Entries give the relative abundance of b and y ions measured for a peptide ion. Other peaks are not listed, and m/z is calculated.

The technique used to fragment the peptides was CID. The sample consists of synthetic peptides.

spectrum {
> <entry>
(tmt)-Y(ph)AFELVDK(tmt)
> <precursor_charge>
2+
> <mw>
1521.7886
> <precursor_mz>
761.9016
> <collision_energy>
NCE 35
# peak_mz Intensity Annotation
376.276 919 y1
473.200 170 b1
490.287 20 y6(2+)
491.303 260 y2
544.237 100 b2
590.371 190 y3
691.305 130 b3
703.455 270 y4
820.348 350 b4
832.498 120 y5
933.432 240 b5
979.566 140 y6
1032.500 280 b6
1050.603 190 y7
1147.527 999 b7
}

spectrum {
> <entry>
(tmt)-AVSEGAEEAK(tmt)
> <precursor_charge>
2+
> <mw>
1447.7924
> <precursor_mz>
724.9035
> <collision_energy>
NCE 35
# peak_mz Intensity Annotation
301.207 240 b1
376.276 999 y1
388.721 10 y5(2+)
400.276 260 b2
417.232 10 y6(2+)
447.313 370 y2
487.308 190 b3
525.269 30 y8(2+)
574.803 30 y9(2+)
576.355 230 y3
616.350 500 b4
673.372 170 b5
705.398 200 y4
744.409 150 b6
776.435 160 y5
833.457 559 y6
873.452 220 b7
962.499 210 y7
1002.494 350 b8
1049.531 539 y8
1073.531 340 b9
1148.600 290 y9
}

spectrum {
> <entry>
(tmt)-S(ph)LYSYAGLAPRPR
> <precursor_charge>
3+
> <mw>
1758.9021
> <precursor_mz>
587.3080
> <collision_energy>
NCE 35
# peak_mz Intensity Annotation
175.119 60 y1
263.166 190 y4(2+)
272.172 160 y2
298.685 140 y5(2+)
355.227 100 y6(2+)
383.738 270 y7(2+)
397.169 170 b1
419.256 130 y8(2+)
428.273 30 y3
500.788 250 y9(2+)
510.253 60 b2
525.326 999 y4
544.304 480 y10(2+)
596.363 290 y5
625.836 270 y11(2+)
673.316 280 b3
682.378 999 y12(2+)
709.447 100 y6
744.876 729 b11(2+)
760.348 90 b4
766.468 280 y7
793.402 100 b12(2+)
837.505 90 y8
923.411 60 b5
994.448 70 b6
1000.569 20 y9
1051.470 340 b7
1164.554 40 b8
1235.591 30 b9
}

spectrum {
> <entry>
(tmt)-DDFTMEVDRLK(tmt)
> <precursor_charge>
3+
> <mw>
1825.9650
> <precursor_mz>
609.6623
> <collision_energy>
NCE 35
# peak_mz Intensity Annotation
188.642 10 y1(2+)
323.234 999 y3(2+)
345.197 160 b1
376.276 460 y1
380.748 30 y4(2+)
430.282 659 y5(2+)
460.224 579 b2
489.360 450 y2
494.803 40 y6(2+)
560.323 40 y7(2+)
645.461 80 y3
669.813 460 b9(2+)
684.381 539 y9(2+)
708.340 230 b4
726.356 140 b10(2+)
741.895 220 y10(2+)
760.488 250 y4
839.381 200 b5
859.556 20 y5
968.423 410 b6
988.599 20 y6
1067.492 60 b7
1119.639 10 y7
1182.519 290 b8
}

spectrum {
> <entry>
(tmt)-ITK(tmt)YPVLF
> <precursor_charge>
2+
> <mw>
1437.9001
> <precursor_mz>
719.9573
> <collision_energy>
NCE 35
# peak_mz Intensity Annotation
279.170 20 y2
343.254 60 b1
444.302 20 b2
475.292 30 y4
482.815 380 b4(2+)
531.342 100 b5(2+)
580.876 999 b6(2+)
637.418 739 b7(2+)
638.355 310 y5
801.560 70 b3
964.623 130 b4
995.613 40 y6
1096.660 140 y7
1160.744 20 b6
}

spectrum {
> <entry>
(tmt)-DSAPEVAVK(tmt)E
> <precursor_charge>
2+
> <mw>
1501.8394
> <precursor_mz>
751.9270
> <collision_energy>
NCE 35
# peak_mz Intensity Annotation
345.197 400 b1
432.229 330 b2
503.266 519 b3
505.318 260 y2
600.319 40 b4
604.387 180 y3
675.424 390 y4
678.400 779 b9(2+)
729.362 370 b5
774.492 190 y5
828.430 210 b6
899.467 240 b7
903.535 50 y6
998.536 190 b8
1000.588 999 y7
1071.625 150 y8
1158.657 400 y9
}

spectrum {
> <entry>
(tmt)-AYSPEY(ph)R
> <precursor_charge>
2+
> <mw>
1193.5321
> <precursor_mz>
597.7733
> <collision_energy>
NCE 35
# peak_mz Intensity Annotation
175.119 30 y1
301.207 160 b1
418.149 939 y2
464.271 240 b2
547.191 20 y3
551.303 300 b3
644.244 150 y4
648.355 20 b4
731.276 230 y5
777.398 999 b5
894.339 170 y6
1020.428 120 b6
}

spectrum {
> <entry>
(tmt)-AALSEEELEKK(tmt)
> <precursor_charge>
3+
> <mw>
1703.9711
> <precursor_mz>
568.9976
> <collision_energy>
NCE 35
# peak_mz Intensity Annotation
188.642 10 y1(2+)
252.689 160 y2(2+)
301.207 40 b1
317.210 50 y3(2+)
372.244 90 b2
373.752 320 y4(2+)
376.276 999 y1
438.274 300 y5(2+)
485.328 300 b3
502.795 220 y6(2+)
504.371 779 y2
572.361 80 b4
610.832 50 y8(2+)
633.413 619 y3
665.359 30 b10(2+)
667.374 50 y9(2+)
701.403 500 b5
702.893 200 y10(2+)
746.497 180 y4
830.446 480 b6
875.540 40 y5
959.488 629 b7
1004.583 20 y6
1072.572 130 b8
1201.615 170 b9
}

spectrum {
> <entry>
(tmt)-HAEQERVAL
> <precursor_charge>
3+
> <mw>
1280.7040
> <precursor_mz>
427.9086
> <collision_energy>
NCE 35
# peak_mz Intensity Annotation
132.102 50 y1
184.118 30 b1(2+)
203.139 50 y2
219.637 60 b2(2+)
229.658 10 y4(2+)
284.158 440 b3(2+)
348.187 260 b4(2+)
358.208 70 y6(2+)
367.229 340 b1
412.709 110 b5(2+)
438.266 160 b2
458.309 100 y4
490.759 120 b6(2+)
540.293 210 b7(2+)
567.309 250 b3
575.812 999 b8(2+)
587.351 210 y5
695.367 30 b4
715.410 290 y6
844.452 20 y7
}

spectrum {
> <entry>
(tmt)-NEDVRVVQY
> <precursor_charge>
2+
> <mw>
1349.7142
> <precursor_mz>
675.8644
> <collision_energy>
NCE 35
# peak_mz Intensity Annotation
344.213 30 b1
422.230 40 b5(2+)
471.764 20 b6(2+)
473.256 40 b2
521.298 40 b7(2+)
585.327 170 b8(2+)
588.283 899 b3
664.378 10 y5
687.351 20 b4
763.446 999 y6
878.473 40 y7
1007.516 20 y8
1041.589 20 b7
}

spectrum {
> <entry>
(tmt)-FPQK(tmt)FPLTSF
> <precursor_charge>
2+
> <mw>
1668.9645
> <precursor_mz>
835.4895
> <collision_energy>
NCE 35
# peak_mz Intensity Annotation
354.166 10 y3
377.239 340 b1
553.842 390 b5(2+)
564.303 100 y5
602.350 140 b3
647.374 90 y9(2+)
658.910 549 b7(2+)
709.434 480 b8(2+)
711.371 60 y6
752.950 999 b9(2+)
959.608 110 b4
1068.629 70 y7
1106.676 240 b5
1196.688 10 y8
1293.740 689 y9
1316.813 10 b7
}

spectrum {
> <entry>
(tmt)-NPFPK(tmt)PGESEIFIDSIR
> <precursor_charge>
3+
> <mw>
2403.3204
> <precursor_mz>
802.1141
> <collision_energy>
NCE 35
# peak_mz Intensity Annotation
288.203 10 y2
344.213 280 b1
375.235 350 y3
441.266 40 b2
490.262 30 y4
521.826 360 b5(2+)
588.334 140 b3
598.863 40 b7(2+)
603.346 30 y5
663.385 210 b8(2+)
681.849 40 y12(2+)
685.387 10 b4
706.901 50 b9(2+)
750.414 90 y6
771.422 300 b10(2+)
827.964 240 b11(2+)
860.478 30 y13(2+)
863.499 80 y7
901.498 210 b12(2+)
909.004 599 y14(2+)
958.040 110 b13(2+)
982.538 80 y15(2+)
992.541 30 y8
1015.554 999 b14(2+)
1031.065 819 y16(2+)
1042.645 40 b5
1059.070 70 b15(2+)
1079.573 160 y9
1115.612 120 b16(2+)
1208.616 20 y10
1265.637 10 y11
1362.690 220 y12
1817.001 10 y14
}

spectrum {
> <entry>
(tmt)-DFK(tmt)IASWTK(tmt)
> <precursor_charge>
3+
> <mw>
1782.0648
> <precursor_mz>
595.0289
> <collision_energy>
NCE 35
# peak_mz Intensity Annotation
345.197 200 b1
376.276 150 y1
411.240 70 y5(2+)
425.265 230 b3(2+)
467.782 270 y6(2+)
477.323 310 y2
481.807 559 b4(2+)
492.266 30 b2
517.326 999 b5(2+)
560.842 310 b6(2+)
646.411 90 y7(2+)
653.882 160 b7(2+)
663.403 260 y3
704.405 190 b8(2+)
719.945 290 y8(2+)
750.435 470 y4
821.472 260 y5
934.556 70 y6
962.608 20 b4
1033.645 20 b5
1120.677 20 b6
1407.804 10 b8
}

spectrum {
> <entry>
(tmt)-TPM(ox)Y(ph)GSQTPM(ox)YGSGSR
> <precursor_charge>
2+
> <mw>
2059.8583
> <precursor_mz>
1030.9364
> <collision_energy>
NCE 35
# peak_mz Intensity Annotation
319.172 30 y3
331.218 390 b1
406.204 50 y4
428.271 10 b2
463.226 180 y5
575.306 30 b3
626.289 190 y6
743.787 10 y13(2+)
773.325 30 y7
817.305 30 y14(2+)
818.336 70 b4
865.831 320 y15(2+)
870.377 999 y8
875.357 50 b5
962.389 30 b6
971.425 400 y9
1090.448 180 b7
1099.484 90 y10
1186.516 50 y11
1191.495 190 b8
1243.537 90 y12
1288.548 20 b9
1435.584 50 b10
1486.567 50 y13
1598.647 80 b11
1633.602 40 y14
1655.668 30 b12
1730.655 470 y15
1742.700 20 b13
1886.754 20 b15
}